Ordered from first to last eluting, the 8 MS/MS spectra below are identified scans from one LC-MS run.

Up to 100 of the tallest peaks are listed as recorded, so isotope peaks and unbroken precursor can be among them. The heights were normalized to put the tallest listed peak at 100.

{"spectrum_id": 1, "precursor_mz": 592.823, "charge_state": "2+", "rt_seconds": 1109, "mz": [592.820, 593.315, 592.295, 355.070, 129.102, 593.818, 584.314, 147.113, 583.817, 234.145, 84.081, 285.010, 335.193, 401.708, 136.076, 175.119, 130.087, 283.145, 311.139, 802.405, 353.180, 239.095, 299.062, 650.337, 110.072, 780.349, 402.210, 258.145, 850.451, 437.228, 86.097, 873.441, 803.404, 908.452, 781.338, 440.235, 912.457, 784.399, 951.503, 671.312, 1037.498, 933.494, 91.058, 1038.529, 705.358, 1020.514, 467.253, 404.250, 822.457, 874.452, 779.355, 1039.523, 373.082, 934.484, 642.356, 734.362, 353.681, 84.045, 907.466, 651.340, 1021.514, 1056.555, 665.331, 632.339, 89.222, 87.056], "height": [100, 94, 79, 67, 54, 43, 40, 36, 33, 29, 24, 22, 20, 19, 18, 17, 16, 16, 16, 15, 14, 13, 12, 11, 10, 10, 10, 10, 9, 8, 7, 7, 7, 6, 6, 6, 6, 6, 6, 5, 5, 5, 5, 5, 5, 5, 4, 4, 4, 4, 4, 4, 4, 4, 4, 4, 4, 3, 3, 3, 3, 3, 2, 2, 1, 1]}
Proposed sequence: QHRLDTVTSK - fairly high, 90%
Modifications: none
Theoretical neutral mass: 1183.6309 Da
Share of listed intensity explained: 42%
Backbone bonds with an ion: 4 of 9
Ion assignments: 592.82 -> p++, 129.10 -> y1-H2O, 584.31 -> p-NH3++, 147.11 -> y1, 583.82 -> p-H2O++, 234.15 -> y2, 84.08 -> Imm-K-NH3, 335.19 -> y3, 130.09 -> y1-NH3, 650.34 -> b5, 110.07 -> Imm-H, 850.45 -> b7, 86.10 -> Imm-L/I, 951.50 -> b8, 933.49 -> b8-H2O, 1038.53 -> b9, 1020.51 -> b9-H2O, 467.25 -> b8-H2O++, 822.46 -> a7, 734.36 -> b6-NH3, 84.05 -> Imm-Q-NH3, 651.34 -> b5 isotope, 1021.51 -> b9-H2O isotope

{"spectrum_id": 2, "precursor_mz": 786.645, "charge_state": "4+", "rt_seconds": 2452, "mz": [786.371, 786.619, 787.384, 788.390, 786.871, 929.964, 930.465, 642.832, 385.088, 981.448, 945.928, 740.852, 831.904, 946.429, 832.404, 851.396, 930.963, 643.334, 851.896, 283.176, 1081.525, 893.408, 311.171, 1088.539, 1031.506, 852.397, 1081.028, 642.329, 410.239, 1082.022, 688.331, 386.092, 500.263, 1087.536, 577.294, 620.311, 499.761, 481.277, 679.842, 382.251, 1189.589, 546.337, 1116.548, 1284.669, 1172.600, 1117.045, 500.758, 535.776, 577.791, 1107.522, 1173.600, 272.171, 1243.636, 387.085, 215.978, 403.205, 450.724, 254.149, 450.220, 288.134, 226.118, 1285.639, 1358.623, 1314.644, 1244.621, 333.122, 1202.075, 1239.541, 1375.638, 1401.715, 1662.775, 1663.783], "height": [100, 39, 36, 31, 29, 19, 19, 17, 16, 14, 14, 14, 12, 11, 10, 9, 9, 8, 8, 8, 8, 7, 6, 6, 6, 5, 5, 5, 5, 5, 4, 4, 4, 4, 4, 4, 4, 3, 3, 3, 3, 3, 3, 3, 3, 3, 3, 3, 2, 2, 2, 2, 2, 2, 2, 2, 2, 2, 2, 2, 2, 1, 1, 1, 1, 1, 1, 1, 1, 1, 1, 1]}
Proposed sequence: GGPVVATAASTAGGTSPVSSSSAASSPSSGRAPGAAK - fairly high, 90%
Modifications: none
Theoretical neutral mass: 3142.5491 Da
Share of listed intensity explained: 23%
Backbone bonds with an ion: 10 of 36
Ion assignments: 929.96 -> y21++, 930.47 -> y21++ isotope, 831.90 -> y19++, 832.40 -> y19++ isotope, 930.96 -> y21++ 2nd isotope, 283.18 -> a4, 1081.53 -> y25++ isotope, 311.17 -> b4, 1081.03 -> y25++, 410.24 -> b5, 1082.02 -> y25++ 2nd isotope, 620.31 -> y21+++, 481.28 -> b6, 1116.55 -> y26++, 1172.60 -> y13, 1117.05 -> y26++ isotope, 1173.60 -> y13 isotope, 1243.64 -> y14, 254.15 -> internal-GPV, 226.12 -> internal-APG, 1285.64 -> b16, 1202.08 -> y28-NH3++, 1401.72 -> y16

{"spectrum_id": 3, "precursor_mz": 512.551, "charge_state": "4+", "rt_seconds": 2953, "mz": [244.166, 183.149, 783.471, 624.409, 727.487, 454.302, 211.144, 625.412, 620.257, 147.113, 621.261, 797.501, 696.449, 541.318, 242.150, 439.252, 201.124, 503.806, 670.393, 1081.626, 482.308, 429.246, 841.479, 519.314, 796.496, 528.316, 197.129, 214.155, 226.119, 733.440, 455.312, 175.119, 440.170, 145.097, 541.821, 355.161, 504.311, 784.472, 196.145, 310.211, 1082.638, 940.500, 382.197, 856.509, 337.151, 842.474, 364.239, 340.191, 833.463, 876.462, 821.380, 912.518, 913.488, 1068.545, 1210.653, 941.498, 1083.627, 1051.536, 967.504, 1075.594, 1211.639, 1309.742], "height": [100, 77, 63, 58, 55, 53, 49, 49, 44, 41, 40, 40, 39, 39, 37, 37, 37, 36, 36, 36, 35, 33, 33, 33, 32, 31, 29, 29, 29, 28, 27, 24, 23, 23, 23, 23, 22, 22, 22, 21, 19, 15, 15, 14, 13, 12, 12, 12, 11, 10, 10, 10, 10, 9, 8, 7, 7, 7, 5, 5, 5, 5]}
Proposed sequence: TKQAVPIVEPQEPEIKLK - fairly high, 90%
Modifications: none
Theoretical neutral mass: 2046.1725 Da
Share of listed intensity explained: 15%
Backbone bonds with an ion: 8 of 17
Ion assignments: 147.11 -> y1, 541.32 -> y9++, 1081.63 -> y9, 429.25 -> b4, 528.32 -> b5, 541.82 -> y9++ isotope, 1082.64 -> y9 isotope, 856.51 -> y7, 364.24 -> y6++, 1210.65 -> y10, 1309.74 -> y11

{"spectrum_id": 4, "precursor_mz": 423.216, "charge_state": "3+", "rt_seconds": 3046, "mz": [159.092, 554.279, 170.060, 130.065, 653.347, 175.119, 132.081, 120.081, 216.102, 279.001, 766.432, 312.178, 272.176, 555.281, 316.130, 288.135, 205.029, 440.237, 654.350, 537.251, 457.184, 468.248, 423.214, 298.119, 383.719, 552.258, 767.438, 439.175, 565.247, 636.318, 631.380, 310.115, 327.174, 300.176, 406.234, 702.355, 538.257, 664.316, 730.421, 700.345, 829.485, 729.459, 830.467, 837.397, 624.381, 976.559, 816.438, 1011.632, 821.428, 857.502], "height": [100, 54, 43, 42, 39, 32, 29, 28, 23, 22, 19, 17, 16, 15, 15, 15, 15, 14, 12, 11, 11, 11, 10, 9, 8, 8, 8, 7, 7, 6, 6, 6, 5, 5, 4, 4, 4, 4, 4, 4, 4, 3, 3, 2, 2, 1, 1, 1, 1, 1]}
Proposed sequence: WEWLVNQHR - high, 99%
Modifications: none
Theoretical neutral mass: 1266.6258 Da
Share of listed intensity explained: 57%
Backbone bonds with an ion: 7 of 8
Ion assignments: 159.09 -> Imm-W, 554.28 -> y4, 653.35 -> y5, 175.12 -> y1, 766.43 -> y6, 312.18 -> y2, 555.28 -> y4 isotope, 316.13 -> b2, 288.14 -> a2, 440.24 -> y3, 654.35 -> y5 isotope, 537.25 -> y4-NH3, 468.25 -> y7-NH3++, 423.21 -> p+++, 298.12 -> b2-H2O, 383.72 -> y6++, 767.44 -> y6 isotope, 636.32 -> y5-NH3, 327.17 -> y5++, 538.26 -> y4-NH3 isotope

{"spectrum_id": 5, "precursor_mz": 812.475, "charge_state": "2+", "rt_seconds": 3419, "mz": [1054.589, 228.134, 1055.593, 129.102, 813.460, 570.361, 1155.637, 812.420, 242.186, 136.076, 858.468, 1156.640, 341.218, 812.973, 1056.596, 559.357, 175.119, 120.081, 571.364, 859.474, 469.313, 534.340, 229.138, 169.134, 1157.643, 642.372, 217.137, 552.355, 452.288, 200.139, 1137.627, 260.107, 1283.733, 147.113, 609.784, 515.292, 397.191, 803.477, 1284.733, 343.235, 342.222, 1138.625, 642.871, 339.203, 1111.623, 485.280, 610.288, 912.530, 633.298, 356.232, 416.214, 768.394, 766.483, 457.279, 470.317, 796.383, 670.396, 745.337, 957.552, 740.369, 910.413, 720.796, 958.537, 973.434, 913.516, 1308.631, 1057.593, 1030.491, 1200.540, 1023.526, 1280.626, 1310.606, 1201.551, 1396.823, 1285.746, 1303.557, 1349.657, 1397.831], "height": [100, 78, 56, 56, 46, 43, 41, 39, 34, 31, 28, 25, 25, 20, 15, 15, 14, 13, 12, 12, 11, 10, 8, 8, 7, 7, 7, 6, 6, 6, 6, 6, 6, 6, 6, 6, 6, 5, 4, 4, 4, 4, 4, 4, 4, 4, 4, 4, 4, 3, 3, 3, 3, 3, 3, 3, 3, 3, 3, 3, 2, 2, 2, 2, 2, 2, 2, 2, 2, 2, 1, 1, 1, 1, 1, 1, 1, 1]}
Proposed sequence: LNLKTPVPSDIAISR - high, 99%
Modifications: none
Theoretical neutral mass: 1622.9356 Da
Share of listed intensity explained: 65%
Backbone bonds with an ion: 7 of 14
Ion assignments: 1054.59 -> y10, 228.13 -> b2, 1055.59 -> y10 isotope, 570.36 -> b5, 1155.64 -> y11, 242.19 -> internal-LK, 858.47 -> y8, 1156.64 -> y11 isotope, 341.22 -> b3, 1056.60 -> y10 2nd isotope, 559.36 -> y5, 175.12 -> y1, 571.36 -> b5 isotope, 859.47 -> y8 isotope, 469.31 -> b4, 229.14 -> b2 isotope, 1157.64 -> y11 2nd isotope, 642.37 -> y12++, 552.36 -> b5-H2O, 452.29 -> b4-NH3, 200.14 -> a2, 1137.63 -> y11-H2O, 1283.73 -> y12, 803.48 -> p-H2O++, 1284.73 -> y12 isotope, 343.24 -> internal-LKT, 342.22 -> b3 isotope, 1138.63 -> y11-H2O isotope, 642.87 -> y12++ isotope, 356.23 -> internal-NLK, 766.48 -> b7, 457.28 -> internal-NLKT, 470.32 -> b4 isotope, 1057.59 -> y10 3rd isotope, 1396.82 -> y13, 1285.75 -> y12 2nd isotope, 1397.83 -> y13 isotope

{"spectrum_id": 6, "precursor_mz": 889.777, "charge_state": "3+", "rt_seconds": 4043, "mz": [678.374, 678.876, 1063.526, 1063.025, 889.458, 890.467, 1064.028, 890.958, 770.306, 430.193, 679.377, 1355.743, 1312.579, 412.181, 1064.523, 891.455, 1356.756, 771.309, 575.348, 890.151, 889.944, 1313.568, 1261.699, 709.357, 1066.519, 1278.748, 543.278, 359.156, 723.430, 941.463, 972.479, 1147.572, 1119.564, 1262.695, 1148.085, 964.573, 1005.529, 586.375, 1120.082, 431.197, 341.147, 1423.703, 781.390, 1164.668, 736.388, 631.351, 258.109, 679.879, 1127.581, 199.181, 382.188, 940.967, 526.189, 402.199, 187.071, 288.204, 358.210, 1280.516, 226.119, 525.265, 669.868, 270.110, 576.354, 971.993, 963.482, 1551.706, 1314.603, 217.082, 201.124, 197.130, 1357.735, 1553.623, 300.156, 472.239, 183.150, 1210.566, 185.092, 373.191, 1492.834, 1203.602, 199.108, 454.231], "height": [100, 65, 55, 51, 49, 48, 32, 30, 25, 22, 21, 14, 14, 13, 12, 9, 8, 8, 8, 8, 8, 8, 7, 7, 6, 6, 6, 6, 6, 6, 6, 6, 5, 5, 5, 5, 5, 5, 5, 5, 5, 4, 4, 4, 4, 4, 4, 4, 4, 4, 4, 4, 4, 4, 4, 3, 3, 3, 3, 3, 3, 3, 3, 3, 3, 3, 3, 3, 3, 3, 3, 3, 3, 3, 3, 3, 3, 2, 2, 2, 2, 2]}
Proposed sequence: AADTAIPFHSADDPPRPAFDSLLSR - fairly high, 90%
Modifications: none
Theoretical neutral mass: 2666.3089 Da
Share of listed intensity explained: 59%
Backbone bonds with an ion: 9 of 24
Ion assignments: 678.37 -> y12++, 678.88 -> y12++ isotope, 1063.53 -> y19++ isotope, 1063.03 -> y19++, 1064.03 -> y19++ 2nd isotope, 430.19 -> b5, 679.38 -> y12++ 2nd isotope, 1355.74 -> y12, 1312.58 -> b13, 412.18 -> b5-H2O, 1064.52 -> y19++ 3rd isotope, 1356.76 -> y12 isotope, 575.35 -> y5, 543.28 -> b6, 359.16 -> b4, 941.46 -> y17++ isotope, 1119.56 -> y20++, 1005.53 -> y9, 431.20 -> b5 isotope, 341.15 -> b4-H2O, 258.11 -> b3, 679.88 -> y12++ 3rd isotope, 382.19 -> internal-PFH, 940.97 -> y17++, 402.20 -> a5, 187.07 -> internal-AD, 358.21 -> y3-NH3, 525.27 -> b6-H2O, 669.87 -> y12-NH3++, 576.35 -> y5 isotope, 217.08 -> internal-DT, 201.12 -> internal-SL, 1203.60 -> b23++

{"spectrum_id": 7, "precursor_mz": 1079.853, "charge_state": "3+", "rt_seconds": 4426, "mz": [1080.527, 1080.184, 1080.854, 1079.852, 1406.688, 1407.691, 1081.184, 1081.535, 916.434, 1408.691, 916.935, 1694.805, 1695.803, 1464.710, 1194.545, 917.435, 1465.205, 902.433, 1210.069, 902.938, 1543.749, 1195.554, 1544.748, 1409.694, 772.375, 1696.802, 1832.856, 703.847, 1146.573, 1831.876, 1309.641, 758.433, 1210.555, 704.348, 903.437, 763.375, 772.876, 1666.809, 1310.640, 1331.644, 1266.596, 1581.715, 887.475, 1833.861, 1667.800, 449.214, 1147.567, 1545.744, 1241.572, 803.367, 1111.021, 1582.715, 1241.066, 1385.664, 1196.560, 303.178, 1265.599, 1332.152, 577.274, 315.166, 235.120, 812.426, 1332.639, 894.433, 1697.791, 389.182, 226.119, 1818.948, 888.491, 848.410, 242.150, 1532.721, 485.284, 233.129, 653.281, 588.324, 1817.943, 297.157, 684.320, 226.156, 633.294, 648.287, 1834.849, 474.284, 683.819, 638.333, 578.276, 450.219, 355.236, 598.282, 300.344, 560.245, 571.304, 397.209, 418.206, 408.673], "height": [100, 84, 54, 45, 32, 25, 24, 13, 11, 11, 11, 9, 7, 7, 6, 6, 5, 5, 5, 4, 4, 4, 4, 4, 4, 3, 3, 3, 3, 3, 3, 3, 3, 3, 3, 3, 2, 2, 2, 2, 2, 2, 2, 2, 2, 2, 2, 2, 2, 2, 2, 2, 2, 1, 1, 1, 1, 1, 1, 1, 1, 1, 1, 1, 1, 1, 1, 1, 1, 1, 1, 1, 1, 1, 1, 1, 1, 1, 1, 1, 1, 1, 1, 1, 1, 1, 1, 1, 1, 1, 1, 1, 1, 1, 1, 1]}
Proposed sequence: YERQPEYLDATGGTLHPYQMEGLNWLR - high, 99%
Modifications: none
Theoretical neutral mass: 3236.5349 Da
Share of listed intensity explained: 83%
Backbone bonds with an ion: 15 of 26
Ion assignments: 1080.53 -> p+++ 2nd isotope, 1080.18 -> p+++ isotope, 1080.85 -> p+++ 3rd isotope, 1079.85 -> p+++, 1406.69 -> y11, 1407.69 -> y11 isotope, 916.43 -> b16++, 1408.69 -> y11 2nd isotope, 916.94 -> b16++ isotope, 1694.81 -> b15, 1695.80 -> b15 isotope, 1464.71 -> y25-NH3++, 1194.55 -> b9, 917.44 -> b16++ 2nd isotope, 1465.21 -> y25-NH3++ isotope, 1543.75 -> y12, 1195.55 -> b9 isotope, 1544.75 -> y12 isotope, 1409.69 -> y11 3rd isotope, 772.38 -> y12++, 1696.80 -> b15 2nd isotope, 703.85 -> y11++, 1146.57 -> y9, 1831.88 -> b16, 1309.64 -> y10, 758.43 -> y6, 704.35 -> y11++ isotope, 763.38 -> y12-H2O++, 772.88 -> y12++ isotope, 1666.81 -> a15, 1310.64 -> y10 isotope, 1581.72 -> b14, 887.48 -> y7, 1667.80 -> a15 isotope, 449.21 -> b3, 1147.57 -> y9 isotope, 1545.74 -> y12 2nd isotope, 803.37 -> b6, 1582.72 -> b14 isotope, 1196.56 -> b9 2nd isotope, 577.27 -> b4, 235.12 -> internal-HP, 389.18 -> internal-PYQ, 226.12 -> internal-QP, 588.32 -> y4, 684.32 -> b11++ isotope, 633.29 -> b10++, 474.28 -> y3, 683.82 -> b11++, 578.28 -> b4 isotope, 450.22 -> b3 isotope, 560.25 -> b4-NH3, 571.30 -> y4-NH3

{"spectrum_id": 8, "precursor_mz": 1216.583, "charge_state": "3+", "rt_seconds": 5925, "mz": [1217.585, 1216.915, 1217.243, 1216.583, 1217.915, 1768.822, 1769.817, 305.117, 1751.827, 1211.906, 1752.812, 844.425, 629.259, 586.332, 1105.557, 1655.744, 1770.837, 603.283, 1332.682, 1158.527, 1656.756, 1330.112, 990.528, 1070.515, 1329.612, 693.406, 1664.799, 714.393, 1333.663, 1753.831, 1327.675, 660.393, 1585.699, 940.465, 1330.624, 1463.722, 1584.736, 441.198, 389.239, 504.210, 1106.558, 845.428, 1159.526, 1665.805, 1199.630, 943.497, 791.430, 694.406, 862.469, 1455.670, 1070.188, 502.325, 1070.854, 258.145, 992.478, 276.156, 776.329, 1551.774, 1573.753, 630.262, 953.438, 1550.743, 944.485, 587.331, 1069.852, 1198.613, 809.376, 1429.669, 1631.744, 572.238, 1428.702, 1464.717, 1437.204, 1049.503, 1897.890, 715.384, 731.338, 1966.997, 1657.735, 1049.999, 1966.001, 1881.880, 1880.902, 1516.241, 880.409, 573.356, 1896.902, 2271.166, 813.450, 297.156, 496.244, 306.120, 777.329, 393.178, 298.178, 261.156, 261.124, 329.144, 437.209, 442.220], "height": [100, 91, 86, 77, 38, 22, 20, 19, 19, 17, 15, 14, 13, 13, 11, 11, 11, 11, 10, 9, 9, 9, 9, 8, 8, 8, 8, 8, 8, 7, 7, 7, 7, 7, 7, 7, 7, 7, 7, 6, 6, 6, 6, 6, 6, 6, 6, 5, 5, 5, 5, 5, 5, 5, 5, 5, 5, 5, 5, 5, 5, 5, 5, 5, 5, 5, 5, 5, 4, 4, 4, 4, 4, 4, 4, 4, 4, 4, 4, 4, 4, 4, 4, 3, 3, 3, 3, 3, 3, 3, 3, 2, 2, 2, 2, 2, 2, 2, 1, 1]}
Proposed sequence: [-17.0265]-QLTDMGFPREPAEEALKSNSMNLDQAMSALLEK - high, 99%
Modifications: cyclisation to pyroglutamate on the N-terminus
Theoretical neutral mass: 3646.7317 Da
Share of listed intensity explained: 65%
Backbone bonds with an ion: 22 of 32
Ion assignments: 1217.59 -> p+++ 3rd isotope, 1216.92 -> p+++ isotope, 1217.24 -> p+++ 2nd isotope, 1216.58 -> p+++, 1768.82 -> b16, 1769.82 -> b16 isotope, 1751.83 -> y16, 629.26 -> b6, 1105.56 -> y10, 1655.74 -> b15, 1332.68 -> y12, 1158.53 -> b10, 1656.76 -> b15 isotope, 1330.11 -> b24++ isotope, 990.53 -> y9, 1329.61 -> b24++, 1664.80 -> y15, 660.39 -> y6, 940.47 -> y17++, 1330.62 -> b24++ 2nd isotope, 1463.72 -> y13, 441.20 -> b4, 389.24 -> y3, 1106.56 -> y10 isotope, 1159.53 -> b10 isotope, 1665.81 -> y15 isotope, 791.43 -> y7, 862.47 -> y8, 1455.67 -> b13, 502.33 -> y4, 258.15 -> y2-H2O, 992.48 -> b18++, 276.16 -> y2, 776.33 -> b7, 630.26 -> b6 isotope, 1550.74 -> y14, 572.24 -> b5, 1464.72 -> y13 isotope, 1049.50 -> b19++, 1897.89 -> b17 isotope, 1050.00 -> b19++ isotope, 573.36 -> y5, 1896.90 -> b17, 777.33 -> b7 isotope, 298.18 -> a3

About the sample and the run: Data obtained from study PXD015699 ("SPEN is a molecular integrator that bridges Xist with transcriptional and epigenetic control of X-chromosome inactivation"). The sample comes from Mus musculus. The study asks how the Xist-binding protein SPEN mediates gene silencing during X-chromosome loss of activity in mouse embryos and embryonic stem cells. Proteomics after GFP-trap pull-down from nuclear extracts was used to identify protein partners of SPEN's SPOC domain. The sample: material: nuclear extract; extract: GFP-trap immunoprecipitate. Digestion of the proteins employed trypsin. Precursors were fragmented using HCD; instrument: Q Exactive HF-X.